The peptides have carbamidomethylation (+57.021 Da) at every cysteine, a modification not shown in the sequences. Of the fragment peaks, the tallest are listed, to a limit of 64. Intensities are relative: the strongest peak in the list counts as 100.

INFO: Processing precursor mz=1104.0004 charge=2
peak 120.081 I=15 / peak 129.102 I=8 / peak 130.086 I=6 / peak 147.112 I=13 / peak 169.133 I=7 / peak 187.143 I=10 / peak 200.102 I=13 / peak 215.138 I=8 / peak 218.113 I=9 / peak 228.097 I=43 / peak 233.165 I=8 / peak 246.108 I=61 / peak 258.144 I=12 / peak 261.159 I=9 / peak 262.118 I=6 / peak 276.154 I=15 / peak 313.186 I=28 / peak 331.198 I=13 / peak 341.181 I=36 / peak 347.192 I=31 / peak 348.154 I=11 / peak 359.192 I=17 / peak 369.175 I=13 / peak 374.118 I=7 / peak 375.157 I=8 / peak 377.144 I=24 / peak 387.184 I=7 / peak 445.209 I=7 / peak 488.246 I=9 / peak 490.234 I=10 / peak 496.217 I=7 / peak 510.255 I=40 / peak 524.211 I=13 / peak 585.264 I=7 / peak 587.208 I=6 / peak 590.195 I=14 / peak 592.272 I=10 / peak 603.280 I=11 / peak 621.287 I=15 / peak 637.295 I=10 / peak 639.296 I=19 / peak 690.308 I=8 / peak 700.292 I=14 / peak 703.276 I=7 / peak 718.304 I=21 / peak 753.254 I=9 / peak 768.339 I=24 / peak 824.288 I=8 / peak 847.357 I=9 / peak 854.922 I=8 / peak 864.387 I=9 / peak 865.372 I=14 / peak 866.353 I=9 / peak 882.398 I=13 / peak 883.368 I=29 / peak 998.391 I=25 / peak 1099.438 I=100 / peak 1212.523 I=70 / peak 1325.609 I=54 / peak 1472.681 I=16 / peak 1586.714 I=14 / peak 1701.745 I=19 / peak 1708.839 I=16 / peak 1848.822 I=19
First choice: SGTIFDNFLITDDEEYAEK
ID confidence: 99%
Other candidates: none
Elemental formula: C98H143N21O37 | Calculated monoisotopic mass: 2205.9954 Da | Precursor mass error: -4.1 ppm | Matched intensity: 78% | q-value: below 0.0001 | From protein: Calreticulin-3 (Calr3, Q9D9Q6) | Location: 306-324 | Neutral mass: 2205.986 Da | Stretches of unproven order: S1-T3
Ions assigned:
ion	m/z
y9	1099.438
y10	1212.523
b3	246.108
y11	1325.609
b3-H2O	228.097
y4	510.255
b4-H2O	341.181
y3	347.192
y7	883.368
y8	998.391
y6	768.339
internal FDN	377.144
b7-NH3	718.304
y5	639.296
y14	1701.745
y15	1848.822
b4	359.192
y12	1472.681
y2	276.154
b6	621.287
imm(F)	120.081
y13	1586.714
b8-NH3	865.372
a4	331.198
internal FDNF	524.211
b8	882.398
y1	147.112
y2-H2O	258.144
b6-H2O	603.280
internal TI-CO	187.143
a3	218.113
internal IF	261.159
b5-H2O	488.246
b8-H2O	864.387
internal IF-CO	233.165
internal TI	215.138
y1-H2O	129.102
internal DEE	374.118
y1-NH3	130.086
internal NF	262.118

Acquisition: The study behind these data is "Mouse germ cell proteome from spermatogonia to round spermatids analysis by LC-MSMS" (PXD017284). Species sampled: Mus musculus. Sample conditions: material: male germ cells; time: round spermatids; fraction: fraction 1. Digestion enzyme: trypsin. These are HCD spectra acquired on Q Exactive HF.